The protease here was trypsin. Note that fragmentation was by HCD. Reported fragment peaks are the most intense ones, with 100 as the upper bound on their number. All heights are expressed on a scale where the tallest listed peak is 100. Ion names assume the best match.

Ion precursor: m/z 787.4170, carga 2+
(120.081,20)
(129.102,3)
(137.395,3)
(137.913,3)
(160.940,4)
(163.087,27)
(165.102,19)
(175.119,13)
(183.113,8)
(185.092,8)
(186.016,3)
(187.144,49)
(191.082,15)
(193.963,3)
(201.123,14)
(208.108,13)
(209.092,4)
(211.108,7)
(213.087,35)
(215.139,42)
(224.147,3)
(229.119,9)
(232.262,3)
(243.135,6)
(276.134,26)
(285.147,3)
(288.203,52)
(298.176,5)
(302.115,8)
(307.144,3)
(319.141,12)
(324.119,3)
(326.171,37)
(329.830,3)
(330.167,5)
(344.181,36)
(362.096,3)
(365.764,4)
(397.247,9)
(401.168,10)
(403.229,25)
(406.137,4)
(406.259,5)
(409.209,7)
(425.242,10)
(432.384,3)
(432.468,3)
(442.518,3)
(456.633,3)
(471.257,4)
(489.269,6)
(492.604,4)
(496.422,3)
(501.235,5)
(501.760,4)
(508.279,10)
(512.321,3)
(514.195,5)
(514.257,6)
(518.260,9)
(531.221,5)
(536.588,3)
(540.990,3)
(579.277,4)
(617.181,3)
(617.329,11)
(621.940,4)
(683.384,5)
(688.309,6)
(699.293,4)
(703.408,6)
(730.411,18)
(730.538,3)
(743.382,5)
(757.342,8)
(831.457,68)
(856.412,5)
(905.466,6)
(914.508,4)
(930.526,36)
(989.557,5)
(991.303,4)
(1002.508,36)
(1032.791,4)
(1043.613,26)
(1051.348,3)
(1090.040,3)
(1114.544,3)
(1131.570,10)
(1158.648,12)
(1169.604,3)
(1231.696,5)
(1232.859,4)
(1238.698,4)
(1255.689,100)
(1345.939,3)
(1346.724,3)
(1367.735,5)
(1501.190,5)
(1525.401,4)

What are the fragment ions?
175.12 = y1, 288.20 = y2, 403.23 = y3, 518.26 = y4, 617.33 = y5, 730.41 = y6, 831.46 = y7, 930.53 = y8, 1043.61 = y9, 1158.65 = y10, 1255.69 = y11, 191.08 = b1, 319.14 = b2, 531.22 = b4, 743.38 = b6, 501.24 = y4-17, 302.12 = b2-17, 514.20 = b4-17, 163.09 = a1, 183.11 = VT-18 internal, 185.09 = PD-28 internal, 187.14 = TI-28 internal, 201.12 = VT internal, 213.09 = PD internal, 215.14 = TI internal, 229.12 = DL internal, 326.17 = PDL internal, 425.24 = PDLV internal, 120.08 = immonium F

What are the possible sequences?
- (+43.01)-FQPDLVTIVDDLR, probability 99%

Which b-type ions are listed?
b1, b2, b4 and b6.

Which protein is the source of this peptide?
Ubiquitin carboxyl-terminal hydrolase 24 (USP24, Q9UPU5), residues 375 to 387.

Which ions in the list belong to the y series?
y1, y2, y3, y4, y5, y6, y7, y8, y9, y10 and y11.